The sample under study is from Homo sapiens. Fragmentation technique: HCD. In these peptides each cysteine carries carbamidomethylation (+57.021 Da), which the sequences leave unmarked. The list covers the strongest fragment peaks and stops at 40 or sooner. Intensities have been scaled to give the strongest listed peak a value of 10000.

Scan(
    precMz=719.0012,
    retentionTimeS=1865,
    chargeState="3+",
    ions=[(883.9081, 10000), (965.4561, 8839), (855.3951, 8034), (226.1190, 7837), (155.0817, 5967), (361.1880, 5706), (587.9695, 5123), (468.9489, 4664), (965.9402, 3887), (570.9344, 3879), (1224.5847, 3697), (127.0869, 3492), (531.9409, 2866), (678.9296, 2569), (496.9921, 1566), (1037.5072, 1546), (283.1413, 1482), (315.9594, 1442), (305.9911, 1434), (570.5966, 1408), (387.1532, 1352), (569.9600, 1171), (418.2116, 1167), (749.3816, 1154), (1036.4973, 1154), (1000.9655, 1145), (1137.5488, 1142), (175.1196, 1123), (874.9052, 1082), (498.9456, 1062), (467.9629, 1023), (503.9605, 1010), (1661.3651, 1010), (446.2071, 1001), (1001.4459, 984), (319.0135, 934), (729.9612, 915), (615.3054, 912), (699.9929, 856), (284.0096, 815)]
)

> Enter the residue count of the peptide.
21 residues long.

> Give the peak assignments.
{"175.1196": "y1 +R", "749.3816": "y6", "965.4561": "y8 +SE", "1036.4973": "y9 +A", "1137.5488": "y10 +T", "1224.5847": "y11 +S", "855.3951": "y16²⁺", "883.9081": "y17²⁺ +G", "1000.9655": "y19²⁺ +AY", "699.9929": "y20³⁺ +P", "155.0817": "b2 +GP", "226.1190": "b3 +A", "446.2071": "b5 +YG", "874.9052": "y17-H2O²⁺", "127.0869": "a2", "418.2116": "a5", "387.1532": "internal PSSD"}

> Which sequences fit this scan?
GPAYGPSSDVSTASETESEKR (prob. 99%)